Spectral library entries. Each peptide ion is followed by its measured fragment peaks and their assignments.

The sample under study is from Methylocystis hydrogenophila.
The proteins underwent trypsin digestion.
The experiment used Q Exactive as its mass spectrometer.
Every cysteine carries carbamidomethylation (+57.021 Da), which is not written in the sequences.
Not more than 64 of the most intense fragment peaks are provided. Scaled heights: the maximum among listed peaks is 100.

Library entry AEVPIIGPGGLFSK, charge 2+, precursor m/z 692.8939
120.081   3% imm(F); 129.102   2% y1-H2O; 147.113   3% y1; 155.081   3%; 157.134   2%
159.091   5%; 169.098   3%; 169.134   100%; 171.113   2%; 173.092   13% a2
175.119   7%; 183.149   38%; 185.128   3%; 185.165   3%; 197.129   93%
199.180   2%; 201.087   52% b2; 211.144   35%; 228.134   2% internal GGL; 234.145   3% y2
244.109   2%; 254.149   2%; 272.162   2% a3; 283.175   3%; 300.155   7% b3
310.213   13% internal VPI; 311.171   4%; 324.228   8% internal PII; 367.234   4%; 381.209   4% y3
381.256   2%; 386.218   3%; 396.262   2%; 397.209   2% b4; 411.225   2%
418.220   4%; 424.257   2%; 501.281   2%; 510.296   2% b5; 524.310   3%
543.321   30% y11++; 551.322   2% y5; 582.340   6%; 592.857   3% y12++; 594.789   3%
601.313   5%; 661.323   2%; 705.393   16% y7; 718.338   6%; 744.403   2% y8-H2O
762.414   45% y8; 775.363   32%; 852.486   2%; 875.498   42% y9; 920.446   2%
961.442   12%; 988.584   7% y10; 1018.464   20%; 1033.525   2%; 1058.473   2%
1075.485   78%; 1085.635   38% y11; 1188.570   73%; 1287.637   10%
ID confidence: near certain, 99%

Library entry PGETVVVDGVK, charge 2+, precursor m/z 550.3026
84.045   20% imm(E-H2O); 84.081   34% imm(K-NH3); 86.097   100%; 102.056   24% imm(E); 110.072   29%
120.081   31%; 127.087   26% a2; 129.102   57% y1-H2O; 130.086   31% y1-NH3; 136.076   14%
141.103   11%; 143.119   10%; 147.113   58% y1; 155.082   99% b2; 159.077   8% internal GE-CO
161.129   10%; 169.098   10%; 171.113   14%; 173.093   8%; 173.130   10% internal TV-CO
175.119   28%; 183.114   11% internal TV-H2O; 187.073   9% internal GE; 199.109   11%; 201.125   12% internal TV
226.119   22%; 227.104   12%; 228.134   14%; 244.130   8%; 246.183   12% y2
253.094   9%; 256.127   15% a3; 284.124   81% b3; 288.121   8% internal GET; 303.203   53% y3
321.198   10%; 341.221   8%; 367.161   29% b4-H2O; 385.173   35% b4; 392.202   12%
418.229   89% y4; 440.224   16%; 456.249   13% a5; 466.233   20% b5-H2O; 474.244   18%
474.581   8%; 484.241   25% b5; 517.299   54% y5; 531.258   9%; 541.299   26% p-H2O++
583.314   12% b6; 595.250   19%; 616.368   69% y6; 644.345   10%; 662.334   8%
674.353   9%; 685.359   19%; 708.335   14%; 715.436   40% y7; 784.397   13%
816.484   49% y8; 945.526   28% y9; 984.540   13% y10-H2O; 1002.546   71% y10
ID confidence: near certain, 99%